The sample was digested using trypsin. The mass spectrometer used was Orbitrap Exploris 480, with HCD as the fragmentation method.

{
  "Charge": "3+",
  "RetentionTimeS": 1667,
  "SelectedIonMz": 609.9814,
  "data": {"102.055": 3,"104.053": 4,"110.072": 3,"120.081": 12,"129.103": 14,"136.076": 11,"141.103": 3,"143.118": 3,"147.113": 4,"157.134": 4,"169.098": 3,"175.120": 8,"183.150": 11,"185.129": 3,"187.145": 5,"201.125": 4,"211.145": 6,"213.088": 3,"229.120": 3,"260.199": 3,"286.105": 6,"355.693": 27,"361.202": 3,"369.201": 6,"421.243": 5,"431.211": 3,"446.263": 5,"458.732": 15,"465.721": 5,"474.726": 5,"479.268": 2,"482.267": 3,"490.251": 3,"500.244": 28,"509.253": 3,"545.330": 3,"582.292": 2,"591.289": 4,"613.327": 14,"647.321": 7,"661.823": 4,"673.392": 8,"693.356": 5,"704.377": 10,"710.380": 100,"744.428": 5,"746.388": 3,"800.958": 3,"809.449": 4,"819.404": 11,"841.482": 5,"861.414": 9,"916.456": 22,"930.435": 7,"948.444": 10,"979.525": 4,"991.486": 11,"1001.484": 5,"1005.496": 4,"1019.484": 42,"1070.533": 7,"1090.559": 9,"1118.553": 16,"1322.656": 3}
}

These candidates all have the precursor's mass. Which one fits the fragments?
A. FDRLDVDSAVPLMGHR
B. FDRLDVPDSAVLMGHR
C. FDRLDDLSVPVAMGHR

Answer: A
Tally of matched b and y ions: 15 for A, 6 for B and 4 for C.

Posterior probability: 0.99
Assignments: 104.053 imm. M | 110.072 imm. H | 120.081 imm. F | 175.120 y1 | 183.150 internal PL-CO | 201.125 internal LD-CO | 211.145 internal PL | 229.120 internal LD | 355.693 y6++ | 369.201 y3 | 431.211 b7++ | 465.721 b8-H2O++ | 474.726 b8++ | 500.244 y4 | 613.327 y5 | 647.321 b5 | 693.356 y6-NH3 | 710.380 y6 | 746.388 b6 | 809.449 y7 | 861.414 b7 | 930.435 b8-H2O | 948.444 b8 | 991.486 a9 | 1019.484 b9 | 1090.559 a10 | 1118.553 b10